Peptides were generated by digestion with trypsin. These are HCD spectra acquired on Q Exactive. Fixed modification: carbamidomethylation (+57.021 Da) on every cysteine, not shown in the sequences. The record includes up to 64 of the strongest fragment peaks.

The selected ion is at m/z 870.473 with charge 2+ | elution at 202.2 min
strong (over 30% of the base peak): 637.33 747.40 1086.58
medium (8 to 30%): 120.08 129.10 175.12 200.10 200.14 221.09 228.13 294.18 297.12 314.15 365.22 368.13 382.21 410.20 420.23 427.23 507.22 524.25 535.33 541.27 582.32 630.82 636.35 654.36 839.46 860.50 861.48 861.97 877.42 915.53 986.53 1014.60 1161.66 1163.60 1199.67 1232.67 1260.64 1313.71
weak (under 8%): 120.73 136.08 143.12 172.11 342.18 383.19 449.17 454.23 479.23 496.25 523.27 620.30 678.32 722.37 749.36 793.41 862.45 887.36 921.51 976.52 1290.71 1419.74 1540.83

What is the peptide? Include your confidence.
QANLNLPELPDGIAKF - 99%

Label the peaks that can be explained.
120.08 imm. F | 172.11 a2 | 200.10 b2 | 200.14 int(AK) | 228.13 int(NL) | 294.18 y2 | 297.12 b3-NH3 | 314.15 b3 | 342.18 int(NLN) | 365.22 y3 | 383.19 int(LPDG) | 410.20 b4-NH3 | 427.23 b4 | 454.23 int(NLPE) | 523.27 b5-H2O | 524.25 b5-NH3 | 535.33 y5 | 541.27 b5 | 582.32 int(PDGIAK) | 636.35 b6-H2O | 637.33 b6-NH3 | 654.36 b6 | 747.40 y7 | 976.52 b9-NH3 | 1086.58 y10 | 1199.67 y11 | 1313.71 y12 | 1540.83 y14

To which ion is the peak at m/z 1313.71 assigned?
m/z 1313.71 = y12; the last 12 residues (NLPELPDGIAKF), charge 1+.

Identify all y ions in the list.
y2, y3, y5, y7, y10, y11, y12 and y14.